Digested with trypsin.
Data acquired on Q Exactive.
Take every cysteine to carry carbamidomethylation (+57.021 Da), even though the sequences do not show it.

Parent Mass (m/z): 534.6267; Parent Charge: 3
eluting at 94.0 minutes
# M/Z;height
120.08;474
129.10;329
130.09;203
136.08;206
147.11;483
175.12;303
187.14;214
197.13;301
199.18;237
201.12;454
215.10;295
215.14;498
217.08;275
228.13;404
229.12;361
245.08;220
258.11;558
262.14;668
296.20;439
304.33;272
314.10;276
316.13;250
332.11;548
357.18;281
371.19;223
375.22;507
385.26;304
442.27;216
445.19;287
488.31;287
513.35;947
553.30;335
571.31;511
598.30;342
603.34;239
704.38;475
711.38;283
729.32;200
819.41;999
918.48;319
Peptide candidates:
  LTVQEIVDTDLLDK: 99%
PTMs: none | Formula: C70H120N16O26 | Monoisotopic mass: 1600.8560 Da | Explained intensity: 73% | Bond coverage: 11 of 13 | Observed mass: 1600.858 Da
Peaks accounted for: 147.11 [y1] | 262.14 [y2] | 375.22 [y3] | 488.31 [y4] | 603.34 [y5] | 704.38 [y6] | 819.41 [y7] | 918.48 [y8] | 215.14 [b2] | 442.27 [b4] | 571.31 [b5] | 129.10 [y1-H2O] | 130.09 [y1-NH3] | 197.13 [b2-H2O] | 296.20 [b3-H2O] | 553.30 [b5-H2O] | 187.14 [a2] | 201.12 [int(TV)] | 215.10 [int(VD)] | 217.08 [int(DT)] | 228.13 [int(VQ)] | 229.12 [int(DL)] | 258.11 [int(QE)] | 314.10 [int(DTD-H2O)] | 332.11 [int(DTD)] | 357.18 [int(VQE)] | 371.19 [int(QEI)] | 445.19 [int(DTDL)]